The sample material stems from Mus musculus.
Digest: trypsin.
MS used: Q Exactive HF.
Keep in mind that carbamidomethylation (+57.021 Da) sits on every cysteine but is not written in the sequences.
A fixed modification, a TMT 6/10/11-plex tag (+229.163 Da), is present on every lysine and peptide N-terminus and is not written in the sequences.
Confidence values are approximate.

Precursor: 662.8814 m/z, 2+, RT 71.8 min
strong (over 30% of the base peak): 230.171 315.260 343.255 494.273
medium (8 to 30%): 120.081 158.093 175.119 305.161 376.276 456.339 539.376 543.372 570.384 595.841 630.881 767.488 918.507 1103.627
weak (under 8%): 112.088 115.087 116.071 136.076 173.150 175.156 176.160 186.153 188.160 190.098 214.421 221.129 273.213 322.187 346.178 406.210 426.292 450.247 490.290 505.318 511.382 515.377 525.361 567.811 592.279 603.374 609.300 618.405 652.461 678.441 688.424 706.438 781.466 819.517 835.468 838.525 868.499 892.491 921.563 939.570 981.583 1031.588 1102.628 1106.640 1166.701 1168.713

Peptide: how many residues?
9 residues.

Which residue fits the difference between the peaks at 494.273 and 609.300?
The spacing comes out at 115.027. That corresponds to aspartate (D), residue mass 115.027.

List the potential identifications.
LM(ox)LLDATFR (confidence 0.99)

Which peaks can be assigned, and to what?
mz,ion
112.088,imm. R-NH3
120.081,imm. F
158.093,y1-NH3
175.119,y1
230.171,whole tag
305.161,y2-NH3
315.260,a1
322.187,y2
343.255,b1
406.210,y3-NH3
426.292,b2-CH4SO
490.290,b2
494.273,y4
539.376,b3-CH4SO
592.279,y5-NH3
603.374,b3
609.300,y5
630.881,precursor-CH4SO 2+
652.461,b4-CH4SO
767.488,b5-CH4SO
835.468,y7
838.525,b6-CH4SO
918.507,y8-CH4SO
939.570,b7-CH4SO
Likely interfering peptide: LLSYLEK/2 at m/z 662.42, with y1 376.276, b2 456.339, y2 505.318, b3 543.372, y3 618.405, b4 706.438, y4 781.466, b5 819.517, y5 868.499, y6 981.583